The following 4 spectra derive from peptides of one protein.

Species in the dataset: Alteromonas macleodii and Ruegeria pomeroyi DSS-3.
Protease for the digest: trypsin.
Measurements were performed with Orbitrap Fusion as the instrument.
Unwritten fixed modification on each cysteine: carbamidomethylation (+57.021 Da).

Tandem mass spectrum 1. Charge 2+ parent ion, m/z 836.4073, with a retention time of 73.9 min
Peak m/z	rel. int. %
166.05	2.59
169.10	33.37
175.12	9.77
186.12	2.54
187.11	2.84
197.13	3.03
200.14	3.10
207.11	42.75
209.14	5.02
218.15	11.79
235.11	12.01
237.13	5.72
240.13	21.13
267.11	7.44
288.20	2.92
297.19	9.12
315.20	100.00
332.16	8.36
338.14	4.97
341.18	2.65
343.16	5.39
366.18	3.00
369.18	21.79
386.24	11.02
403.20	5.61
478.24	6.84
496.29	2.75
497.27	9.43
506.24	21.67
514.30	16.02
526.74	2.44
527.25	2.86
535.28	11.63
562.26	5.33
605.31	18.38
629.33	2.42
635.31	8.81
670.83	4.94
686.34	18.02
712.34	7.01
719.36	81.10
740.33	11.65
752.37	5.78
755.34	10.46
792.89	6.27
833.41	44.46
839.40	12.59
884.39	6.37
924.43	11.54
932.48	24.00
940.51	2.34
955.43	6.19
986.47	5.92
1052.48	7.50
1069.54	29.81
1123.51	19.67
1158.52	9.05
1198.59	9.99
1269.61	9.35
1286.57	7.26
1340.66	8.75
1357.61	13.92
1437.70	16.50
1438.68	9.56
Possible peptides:
1) SFPAAEHVFGDQAPAK (0.99)
Peak identities: int PA (169.10) | y2-H2O (200.14) | a2 (207.11) | int HV-CO (209.14) | y2 (218.15) | b2 (235.11) | int HV (237.13) | int PAA (240.13) | int EH (267.11) | y3-H2O (297.19) | y3 (315.20) | b3 (332.16) | int AEH (338.14) | int EHV (366.18) | int PAAE (369.18) | y4 (386.24) | b4 (403.20) | y5-NH3 (497.27) | int PAAEH (506.24) | y5 (514.30) | y10^2 (535.28) | int PAAEHV (605.31) | y6 (629.33) | y12^2 (635.31) | y13^2 (670.83) | y7 (686.34) | a7 (712.34) | y14^2 (719.36) | b7 (740.33) | y15^2 (792.89) | y8 (833.41) | b8 (839.40) | y9 (932.48) | b9 (986.47) | y10 (1069.54) | b11 (1158.52) | y11 (1198.59) | y12 (1269.61) | b12 (1286.57) | y13 (1340.66) | b13 (1357.61) | y14 (1437.70)

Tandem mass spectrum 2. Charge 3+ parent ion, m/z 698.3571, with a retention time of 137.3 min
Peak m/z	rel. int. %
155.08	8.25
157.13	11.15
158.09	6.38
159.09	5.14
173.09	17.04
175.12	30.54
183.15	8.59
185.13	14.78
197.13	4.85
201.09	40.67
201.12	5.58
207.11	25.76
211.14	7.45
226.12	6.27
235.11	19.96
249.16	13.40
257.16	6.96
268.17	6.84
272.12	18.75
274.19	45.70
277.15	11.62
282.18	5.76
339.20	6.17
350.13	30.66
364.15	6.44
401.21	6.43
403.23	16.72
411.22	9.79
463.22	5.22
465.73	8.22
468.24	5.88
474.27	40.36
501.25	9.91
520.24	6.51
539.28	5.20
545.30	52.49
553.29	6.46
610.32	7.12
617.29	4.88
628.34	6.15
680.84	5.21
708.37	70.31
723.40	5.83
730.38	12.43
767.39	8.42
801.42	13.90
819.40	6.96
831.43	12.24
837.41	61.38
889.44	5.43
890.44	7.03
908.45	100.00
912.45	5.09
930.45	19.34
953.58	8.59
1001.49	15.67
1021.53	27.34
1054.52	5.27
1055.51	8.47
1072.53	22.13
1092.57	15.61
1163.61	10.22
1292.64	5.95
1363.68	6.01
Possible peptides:
1) YADLGPLAEAAIAEYAAEVR (0.99)
Peak identities: int GP (155.08) | int LA-CO (157.13) | y1-NH3 (158.09) | int AE-CO (173.09) | y1 (175.12) | int PL-CO (183.15) | int LA (185.13) | int AE (201.09) | a2 (207.11) | int PL (211.14) | b2 (235.11) | y2-NH3 (257.16) | int LGP (268.17) | int AEA (272.12) | y2 (274.19) | int PLA (282.18) | int GPLA (339.20) | b3 (350.13) | int AEY (364.15) | y3 (403.23) | int PLAE (411.22) | b4 (463.22) | y4 (474.27) | b5 (520.24) | y5 (545.30) | int PLAEAA (553.29) | b6 (617.29) | y6 (708.37) | b7 (730.38) | b8 (801.42) | y7-H2O (819.40) | y7 (837.41) | y8-H2O (890.44) | y8 (908.45) | b9-H2O (912.45) | b9 (930.45) | b10 (1001.49) | y9 (1021.53) | b11-H2O (1054.52) | b11 (1072.53) | y10 (1092.57) | y11 (1163.61) | y12 (1292.64) | y13 (1363.68)

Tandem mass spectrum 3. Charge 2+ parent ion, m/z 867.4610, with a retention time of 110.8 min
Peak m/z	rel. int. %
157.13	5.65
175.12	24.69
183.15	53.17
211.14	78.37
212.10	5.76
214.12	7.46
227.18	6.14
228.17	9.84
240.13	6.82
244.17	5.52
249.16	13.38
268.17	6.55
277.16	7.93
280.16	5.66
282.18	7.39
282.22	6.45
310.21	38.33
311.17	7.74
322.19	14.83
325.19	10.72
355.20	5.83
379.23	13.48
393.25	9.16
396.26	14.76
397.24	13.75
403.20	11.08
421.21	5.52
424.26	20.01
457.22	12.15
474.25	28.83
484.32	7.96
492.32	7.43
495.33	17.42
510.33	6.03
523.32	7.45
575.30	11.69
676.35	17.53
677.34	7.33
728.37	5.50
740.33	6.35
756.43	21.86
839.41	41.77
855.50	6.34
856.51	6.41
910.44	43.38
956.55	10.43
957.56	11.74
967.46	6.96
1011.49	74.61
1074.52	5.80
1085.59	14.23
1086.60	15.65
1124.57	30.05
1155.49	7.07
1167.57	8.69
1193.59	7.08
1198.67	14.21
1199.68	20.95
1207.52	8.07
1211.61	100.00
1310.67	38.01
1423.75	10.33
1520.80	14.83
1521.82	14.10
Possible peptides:
1) GGVPLVSLTAYTTPMAR (0.90)
Peak identities: y1 (175.12) | int PL-CO (183.15) | int PL (211.14) | b3 (214.12) | int VPL (310.21) | b4 (311.17) | int PLVS (397.24) | b5 (424.26) | y4-NH3 (457.22) | y4 (474.25) | a6 (495.33) | int PLVSL (510.33) | b6 (523.32) | y5 (575.30) | y6 (676.35) | y7 (839.41) | y8 (910.44) | y9 (1011.49) | y10 (1124.57) | y11-H2O (1193.59) | y11 (1211.61) | y12 (1310.67) | y13 (1423.75) | y14 (1520.80)
Probably mixed in: LYGSILETVGNTPVIR, charge 2, m/z 866.48; its peaks: b2 (277.16) | b4 (421.21) | y4 (484.32) | y7 (756.43) | y8 (855.50) | y9 (956.55) | y10 (1085.59) | y11 (1198.67)

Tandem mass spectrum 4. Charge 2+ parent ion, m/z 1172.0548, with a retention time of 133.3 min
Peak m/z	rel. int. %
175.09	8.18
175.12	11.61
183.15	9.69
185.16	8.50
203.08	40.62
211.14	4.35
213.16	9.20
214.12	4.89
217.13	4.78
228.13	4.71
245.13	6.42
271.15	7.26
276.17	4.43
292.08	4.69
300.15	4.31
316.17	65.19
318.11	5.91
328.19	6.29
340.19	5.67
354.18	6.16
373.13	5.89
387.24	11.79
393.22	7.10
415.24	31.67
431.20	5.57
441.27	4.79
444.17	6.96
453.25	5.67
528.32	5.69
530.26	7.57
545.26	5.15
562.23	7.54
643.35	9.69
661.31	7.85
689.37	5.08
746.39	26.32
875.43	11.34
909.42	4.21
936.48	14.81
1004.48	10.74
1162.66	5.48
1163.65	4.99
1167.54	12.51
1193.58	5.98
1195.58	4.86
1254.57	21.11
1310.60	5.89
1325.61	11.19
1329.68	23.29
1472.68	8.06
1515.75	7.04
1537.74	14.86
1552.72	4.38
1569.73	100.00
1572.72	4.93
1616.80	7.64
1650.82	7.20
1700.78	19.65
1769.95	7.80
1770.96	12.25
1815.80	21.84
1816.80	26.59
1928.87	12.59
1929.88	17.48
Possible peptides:
1) AMLVIDMPFASYEEGPAQAFR (0.90)
Peak identities: a2 (175.09) | y1 (175.12) | int LV-CO (185.16) | b2 (203.08) | int LV (213.16) | int ML (245.13) | b3 (316.17) | int VID (328.19) | a4 (387.24) | y3 (393.22) | b4 (415.24) | int LVID (441.27) | b5 (528.32) | b6 (643.35) | y6 (689.37) | y7 (746.39) | y8 (875.43) | y9 (1004.48) | y10 (1167.54) | y11 (1254.57) | y12 (1325.61) | y13 (1472.68) | y14 (1569.73) | y15 (1700.78) | y16 (1815.80) | y16+i (1816.80) | y17 (1928.87) | y17+i (1929.88)

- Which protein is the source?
  3-methyl-2-oxobutanoate hydroxymethyltransferase (panB, Q5LWP5, Ruegeria pomeroyi).

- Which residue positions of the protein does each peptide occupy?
  GGVPLVSLTAYTTPMAR (20-36), AMLVIDMPFASYEEGPAQAFR (83-103), YADLGPLAEAAIAEYAAEVR (238-257), SFPAAEHVFGDQAPAK (260-275).

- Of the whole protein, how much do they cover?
  Of the 279 residues in the protein, the peptides cover 74, or 27%.